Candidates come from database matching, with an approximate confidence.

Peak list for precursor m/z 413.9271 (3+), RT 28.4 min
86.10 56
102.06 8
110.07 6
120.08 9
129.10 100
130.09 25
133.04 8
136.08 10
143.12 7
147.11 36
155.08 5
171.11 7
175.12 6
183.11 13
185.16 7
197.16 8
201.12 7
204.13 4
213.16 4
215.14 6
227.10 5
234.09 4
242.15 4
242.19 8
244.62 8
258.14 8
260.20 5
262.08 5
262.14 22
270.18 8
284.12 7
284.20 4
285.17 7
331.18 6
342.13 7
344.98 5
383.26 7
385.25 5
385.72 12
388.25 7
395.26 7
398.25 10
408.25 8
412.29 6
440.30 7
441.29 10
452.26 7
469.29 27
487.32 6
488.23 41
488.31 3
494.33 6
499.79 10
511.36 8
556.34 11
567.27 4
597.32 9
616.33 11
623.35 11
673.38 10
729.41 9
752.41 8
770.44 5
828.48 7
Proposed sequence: KLGIVLKPEDK
Match confidence: 0.99
Lower-ranked matches: nothing close
Modifications: none; Molecular formula: C57H102N14O16; Calculated mass: 1238.7598 Da; Precursor mass error: -0.3 ppm; Intensity explained: 57%; Cleavages seen: 8 of 10; Protein: Tr-type G domain-containing protein (A0A7M7G7I0); Residues: 304-314; Order not shown by the fragments: G3-I4, P8-E9
Explained peaks: 86.10 (immonium L/I), 102.06 (immonium E), 129.10 (y1-H2O), 130.09 (y1-NH3), 147.11 (y1), 242.19 (b2), 244.62 (y4++), 262.14 (y2), 270.18 (internal GIV), 284.20 (internal LGI), 342.13 (internal PED), 383.26 (internal LGIV), 395.26 (b4-NH3), 408.25 (precursor-NH3+++), 412.29 (b4), 488.23 (y4), 494.33 (b5-NH3), 499.79 (y9++), 511.36 (b5), 556.34 (y10++), 616.33 (y5), 729.41 (y6), 828.48 (y7)
Another precursor seems to contribute: QRLAPGEVLQK, 3+, precursor 413.58. Ions: 285.17 (b2), 388.25 (y3), 398.25 (b3), 469.29 (b4), 487.32 (y4), 752.41 (b7), 770.44 (y7)

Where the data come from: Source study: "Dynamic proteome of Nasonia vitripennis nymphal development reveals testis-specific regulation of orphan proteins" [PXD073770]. The sample material stems from Nasonia vitripennis. For digestion, trypsin was used. Mass spectrometer used: Q Exactive HF.